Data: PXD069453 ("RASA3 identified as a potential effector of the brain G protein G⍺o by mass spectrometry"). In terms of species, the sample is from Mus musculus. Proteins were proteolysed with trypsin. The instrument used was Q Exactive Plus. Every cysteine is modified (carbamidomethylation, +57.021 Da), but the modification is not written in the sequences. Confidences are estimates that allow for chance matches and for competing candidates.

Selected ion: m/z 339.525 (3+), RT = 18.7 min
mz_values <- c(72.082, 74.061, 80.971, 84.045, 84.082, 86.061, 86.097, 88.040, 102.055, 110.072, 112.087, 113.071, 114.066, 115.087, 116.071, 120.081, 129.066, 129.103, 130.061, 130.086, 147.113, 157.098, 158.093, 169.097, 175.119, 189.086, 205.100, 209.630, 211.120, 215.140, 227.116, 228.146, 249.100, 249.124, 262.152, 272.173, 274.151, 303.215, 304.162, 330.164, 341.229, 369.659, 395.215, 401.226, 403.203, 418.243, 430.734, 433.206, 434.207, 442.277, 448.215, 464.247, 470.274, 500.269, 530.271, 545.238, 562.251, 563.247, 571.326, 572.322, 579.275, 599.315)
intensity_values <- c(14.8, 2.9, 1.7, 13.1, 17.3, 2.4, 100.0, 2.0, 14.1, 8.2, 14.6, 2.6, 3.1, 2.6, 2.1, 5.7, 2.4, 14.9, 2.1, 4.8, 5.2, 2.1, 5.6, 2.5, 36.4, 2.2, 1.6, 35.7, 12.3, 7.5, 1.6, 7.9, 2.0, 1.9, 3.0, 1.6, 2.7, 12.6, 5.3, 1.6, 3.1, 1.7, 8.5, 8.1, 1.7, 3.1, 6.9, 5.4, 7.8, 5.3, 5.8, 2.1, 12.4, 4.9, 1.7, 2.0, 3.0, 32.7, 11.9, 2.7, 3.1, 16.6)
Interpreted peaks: 175.119 (y1 +R), 209.630 (y3++ +SR), 274.151 (y4++ +E), 395.215 (y6++ +LE), 228.146 (b2 +AR), 341.229 (b3 +L), 470.274 (b4 +E), 599.315 (b5 +E), 158.093 (y1-NH3), 401.226 (y3-NH3), 530.271 (y4-NH3), 211.120 (b2-NH3), 442.277 (a4), 84.045 (E-H2O immonium), 86.097 (L/I immonium), 102.055 (E immonium), 112.087 (R-NH3 immonium)
Top candidate: ARLEESRR (confidence 99%)
PTMs: none
Formula: C40H73N17O14
Calculated monoisotopic mass: 1015.5523 Da
Measured neutral mass: 1015.553 Da
Stretches of unproven order: A1-R2, S6-R7